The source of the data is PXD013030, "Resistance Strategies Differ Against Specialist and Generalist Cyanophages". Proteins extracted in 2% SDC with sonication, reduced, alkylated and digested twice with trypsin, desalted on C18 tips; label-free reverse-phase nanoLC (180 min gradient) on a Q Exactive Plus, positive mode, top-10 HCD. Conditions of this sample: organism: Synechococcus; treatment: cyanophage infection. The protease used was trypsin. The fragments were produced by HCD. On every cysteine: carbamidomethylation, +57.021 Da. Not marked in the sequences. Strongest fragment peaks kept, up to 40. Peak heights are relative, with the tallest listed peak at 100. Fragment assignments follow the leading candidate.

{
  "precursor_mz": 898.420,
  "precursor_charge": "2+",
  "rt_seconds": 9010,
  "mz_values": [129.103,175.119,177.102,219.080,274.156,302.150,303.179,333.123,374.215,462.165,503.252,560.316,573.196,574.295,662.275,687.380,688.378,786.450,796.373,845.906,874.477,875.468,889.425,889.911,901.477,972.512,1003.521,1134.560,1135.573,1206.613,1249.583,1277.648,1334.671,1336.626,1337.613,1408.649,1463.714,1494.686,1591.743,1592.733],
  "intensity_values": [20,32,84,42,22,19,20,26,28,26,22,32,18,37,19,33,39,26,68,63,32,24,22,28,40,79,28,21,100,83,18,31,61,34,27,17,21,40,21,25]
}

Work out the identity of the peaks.
ion	m/z
y1	175.12
b2	219.08
y2	303.18
b3	333.12
y3	374.22
b4	462.17
b6-NH3	573.20
y5	574.30
y6	687.38
y7	786.45
precursor-NH3^2+	889.91
y8	901.48
y9	972.51
y10	1135.57
y11	1206.61
y12	1277.65
y13	1334.67
y14	1463.71

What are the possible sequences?
#1 M[+15.9949]ANEGAAYADVLAEAQR, probability 99%

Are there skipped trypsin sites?
No missed sites.

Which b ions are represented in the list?
b2, b3 and b4.

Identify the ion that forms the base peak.
The peak at m/z 1135.573 belongs to y10, i.e. the last 10 residues (YADVLAEAQR), charge 1+.